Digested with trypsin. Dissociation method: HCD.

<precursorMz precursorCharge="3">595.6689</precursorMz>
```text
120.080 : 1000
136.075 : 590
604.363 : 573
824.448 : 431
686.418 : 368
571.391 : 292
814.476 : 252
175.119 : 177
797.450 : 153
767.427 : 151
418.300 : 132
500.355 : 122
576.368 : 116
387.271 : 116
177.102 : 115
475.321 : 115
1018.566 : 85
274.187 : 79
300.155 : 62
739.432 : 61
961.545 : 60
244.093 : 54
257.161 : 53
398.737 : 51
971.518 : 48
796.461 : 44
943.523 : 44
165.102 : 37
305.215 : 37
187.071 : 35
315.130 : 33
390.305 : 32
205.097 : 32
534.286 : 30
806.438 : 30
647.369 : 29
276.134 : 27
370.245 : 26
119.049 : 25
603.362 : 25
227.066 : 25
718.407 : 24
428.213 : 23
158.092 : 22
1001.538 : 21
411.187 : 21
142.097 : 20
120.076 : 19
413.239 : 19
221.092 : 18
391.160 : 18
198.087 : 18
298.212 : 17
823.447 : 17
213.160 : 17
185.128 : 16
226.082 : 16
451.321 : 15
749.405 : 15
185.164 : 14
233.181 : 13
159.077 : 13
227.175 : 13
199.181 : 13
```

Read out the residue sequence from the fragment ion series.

The precursor's neutral mass is 1783.985 Da, given m/z 595.6689 and charge 3+.

The y series is read from the C-terminus and starts from water plus a proton (19.018):
y1 175.119: +156.101 = R
y2 274.187: +99.068 = V
y3 387.271: +113.084 = L/I
y4 500.355: +113.084 = L/I
y5 571.391: +71.036 = A
y6 686.418: +115.027 = possibly D
y7 814.476: +128.058 = Q
y8 961.545: +147.069 = F
y9 1018.566: +57.021 = G
The gap from the last y ion to the whole peptide (MH+) is 766.43, which corresponds to a stretch of undetermined residues

b series, read from the N-terminus, starting from a proton (1.007):
b1 418.300: +417.293 = L/I with the terminal +304.21
b2 475.321: +57.021 = G
b3 604.363: +129.042 = E
b4 767.427: +163.064 = Y
b5 824.448: +57.021 = G
b6 971.518: +147.070 = F

So far the sequence reads (tmtpro)-LGEYGFQ<115.027>ALLVR, with masses in place of the unread parts. Mass does not tell L from I, so L stands for either.

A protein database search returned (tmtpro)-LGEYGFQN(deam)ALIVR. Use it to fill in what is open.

The gap of 115.027 is N(deam), calculated 115.027.
Whole peptide: calculated 1783.979 Da, measured 1783.985.

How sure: almost certain
Fragment matches: 175.12: y1 | 274.19: y2 | 387.27: y3 | 500.36: y4 | 571.39: y5 | 686.42: y6 | 814.48: y7 | 961.55: y8 | 1018.57: y9 | 418.30: b1 | 475.32: b2 | 604.36: b3 | 767.43: b4 | 824.45: b5 | 971.52: b6 | 158.09: y1-NH3 | 257.16: y2-NH3 | 370.25: y3-NH3 | 797.45: y7-NH3 | 1001.54: y9-NH3 | 806.44: b5-H2O | 390.31: a1 | 576.37: a3 | 739.43: a4 | 943.52: a6 | 159.08: GE-CO internal | 177.10: GF-CO internal | 185.13: AL internal | 185.16: IV-CO internal | 187.07: GE internal | 199.18: LI-CO internal | 205.10: GF internal | 213.16: IV internal | 221.09: YG internal | 227.18: LI internal | 244.09: QN(deam) internal | 276.13: FQ internal | 298.21: ALI internal | 300.16: N(deam)AL internal | 315.13: QN(deam)A internal | 391.16: FQN(deam) internal | 413.24: N(deam)ALI internal | 428.21: QN(deam)AL internal | 120.08: imm. F | 136.08: imm. Y | 305.22: cleaved tag